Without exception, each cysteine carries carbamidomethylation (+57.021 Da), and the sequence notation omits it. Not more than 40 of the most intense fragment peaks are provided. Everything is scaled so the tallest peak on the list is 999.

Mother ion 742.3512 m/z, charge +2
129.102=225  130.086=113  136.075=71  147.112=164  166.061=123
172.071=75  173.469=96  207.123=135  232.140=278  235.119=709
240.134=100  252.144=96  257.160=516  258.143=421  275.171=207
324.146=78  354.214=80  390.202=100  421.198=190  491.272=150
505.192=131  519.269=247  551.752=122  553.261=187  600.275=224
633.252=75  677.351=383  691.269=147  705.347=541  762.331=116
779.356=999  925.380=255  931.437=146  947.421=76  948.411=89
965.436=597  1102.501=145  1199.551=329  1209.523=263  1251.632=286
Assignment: GGGLPHWPEYDQK
Estimated probability: 99%
Calculated mass: 1482.6892 Da
Precursor error: -0.9 ppm
Matched intensity: 84%
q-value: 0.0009
Source protein: Carboxylesterase 1D (Ces1d, Q8VCT4)
Residues: 509-521
Protein's organism: Mus musculus
Peptide ends: one end was not made by the enzyme
What each peak is: y1 147.112; y2 275.171; y3 390.202; y4 553.261; y6 779.356; y7 965.436; y8 1102.501; y8^2 551.752; y9 1199.551; y9^2 600.275; b3 172.071; b6 519.269; b7 705.347; b9 931.437; b11 1209.523; y1-H2O 129.102; y1-NH3 130.086; y2-H2O 257.160; y2-NH3 258.143; y6-NH3 762.331; y7-H2O 947.421; y7-NH3 948.411; a6 491.272; a7 677.351; int. PH-CO 207.123; int. PH 235.119; int. HW 324.146; int. PHW 421.198; int. PEYD 505.192; int. PEYDQ 633.252; imm(Y) 136.075

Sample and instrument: The specimen is from Mus musculus. Conditions of this sample: material: liver tissue; health: tumour-adjacent tissue. The peptides come from proteins digested with trypsin. Recorded with HCD fragmentation (instrument: Orbitrap Fusion).